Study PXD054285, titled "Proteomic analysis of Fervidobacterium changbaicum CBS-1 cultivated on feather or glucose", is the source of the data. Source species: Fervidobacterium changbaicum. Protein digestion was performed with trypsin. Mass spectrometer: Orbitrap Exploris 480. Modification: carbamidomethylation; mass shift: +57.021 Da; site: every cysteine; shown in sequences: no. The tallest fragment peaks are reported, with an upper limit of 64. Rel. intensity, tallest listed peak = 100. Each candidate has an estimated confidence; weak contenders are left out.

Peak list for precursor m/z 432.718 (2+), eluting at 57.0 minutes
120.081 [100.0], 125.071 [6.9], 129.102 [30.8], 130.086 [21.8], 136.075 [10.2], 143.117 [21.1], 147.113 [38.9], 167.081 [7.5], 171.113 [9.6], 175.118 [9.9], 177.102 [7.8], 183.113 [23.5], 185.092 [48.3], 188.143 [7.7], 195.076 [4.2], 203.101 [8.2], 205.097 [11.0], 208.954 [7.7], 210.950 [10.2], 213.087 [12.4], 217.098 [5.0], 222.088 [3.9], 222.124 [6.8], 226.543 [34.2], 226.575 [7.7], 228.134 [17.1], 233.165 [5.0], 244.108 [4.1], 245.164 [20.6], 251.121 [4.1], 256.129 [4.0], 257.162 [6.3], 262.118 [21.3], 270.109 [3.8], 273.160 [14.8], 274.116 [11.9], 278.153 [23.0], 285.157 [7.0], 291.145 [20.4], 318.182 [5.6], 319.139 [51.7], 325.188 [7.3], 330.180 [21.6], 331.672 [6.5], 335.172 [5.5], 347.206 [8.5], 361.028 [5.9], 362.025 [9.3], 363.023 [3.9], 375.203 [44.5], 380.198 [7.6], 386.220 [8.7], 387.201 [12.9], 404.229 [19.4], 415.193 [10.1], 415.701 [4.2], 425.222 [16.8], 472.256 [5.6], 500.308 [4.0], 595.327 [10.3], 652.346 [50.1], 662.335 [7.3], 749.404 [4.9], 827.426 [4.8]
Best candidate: DPGGLFMK - confident, 99%
Mods: none | Theoretical neutral mass: 863.4211 Da | Share of listed intensity explained: 47% | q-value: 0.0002 | Taxon: Fervidobacterium changbaicum | Observed mass: 863.421 Da
Marked peaks: 120.081 -> immonium F, 129.102 -> y1-18, 130.086 -> y1-17, 147.113 -> y1, 185.092 -> a2, 195.076 -> b2-18, 213.087 -> b2, 228.134 -> int. GGL, 270.109 -> b3, 278.153 -> y2, 318.182 -> int. GLF, 325.188 -> int. PGGL, 375.203 -> y7^2, 425.222 -> y3, 472.256 -> int. PGGLF, 595.327 -> y5, 652.346 -> y6, 749.404 -> y7